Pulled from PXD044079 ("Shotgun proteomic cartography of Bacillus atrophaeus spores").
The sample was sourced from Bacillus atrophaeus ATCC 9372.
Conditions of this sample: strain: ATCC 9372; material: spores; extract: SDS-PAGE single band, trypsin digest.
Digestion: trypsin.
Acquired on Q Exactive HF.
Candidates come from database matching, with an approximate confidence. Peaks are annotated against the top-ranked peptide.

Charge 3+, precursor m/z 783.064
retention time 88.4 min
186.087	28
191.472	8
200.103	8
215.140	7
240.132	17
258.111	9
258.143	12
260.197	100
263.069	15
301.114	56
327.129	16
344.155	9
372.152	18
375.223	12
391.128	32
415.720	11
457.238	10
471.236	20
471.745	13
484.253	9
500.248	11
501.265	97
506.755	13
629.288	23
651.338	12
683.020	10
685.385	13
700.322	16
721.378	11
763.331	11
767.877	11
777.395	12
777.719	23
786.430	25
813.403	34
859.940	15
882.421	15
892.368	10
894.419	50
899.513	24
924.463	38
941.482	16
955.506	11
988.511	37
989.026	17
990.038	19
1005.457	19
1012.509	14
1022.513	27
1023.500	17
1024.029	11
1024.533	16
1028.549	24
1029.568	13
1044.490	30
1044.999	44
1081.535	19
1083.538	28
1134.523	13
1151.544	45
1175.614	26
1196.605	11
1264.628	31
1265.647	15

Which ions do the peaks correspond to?
* 260.197 = y2 +IK
* 375.223 = y3 +D
* 651.338 = y5 +FE
* 894.419 = y7 +NE
* 1022.513 = y8 +K
* 1151.544 = y9 +E
* 1264.628 = y10 +I
* 767.877 = y13²⁺ +QAA
* 859.940 = y15²⁺ +AL
* 924.463 = y16²⁺ +E
* 988.511 = y17²⁺ +K
* 1024.029 = y18²⁺ +A
* 1081.535 = y19²⁺ +D
* 186.087 = b2 +AN
* 301.114 = b3 +D
* 372.152 = b4 +A
* 500.248 = b5 +K
* 629.288 = b6 +E
* 700.322 = b7 +A
* 813.403 = b8 +L
* 941.482 = b9 +Q
* 471.236 = b9²⁺
* 1012.509 = b10 +A
* 506.755 = b10²⁺
* 1083.538 = b11 +A
* 1196.605 = b12 +I
* 1044.490 = b19²⁺
* 1134.523 = y9-NH3
* 344.155 = a4
* 777.395 = precursor-NH3³⁺
* 200.103 = int(QA)
* 240.132 = int(KE-H2O)
* 258.143 = int(KE)
* 1024.533 = y18²⁺ iso1
* 1044.999 = b19²⁺ iso1

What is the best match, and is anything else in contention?
ANDAKEALQAAIEKNEFEDIK
Assignment confidence: high

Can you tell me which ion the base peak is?
Ion: y2. m/z: 260.197. Corresponds to the last 2 residues (IK), charge 1+.

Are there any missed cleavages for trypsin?
The missed-cleavage count is 2, with no cut after K5 and K14.

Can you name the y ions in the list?
y2, y3, y5, y7, y8, y9, y10, y13, y15, y16, y17, y18 and y19.

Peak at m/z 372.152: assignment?
Ion b4 is the peak at m/z 372.152: the first 4 residues (ANDA), charge 1+.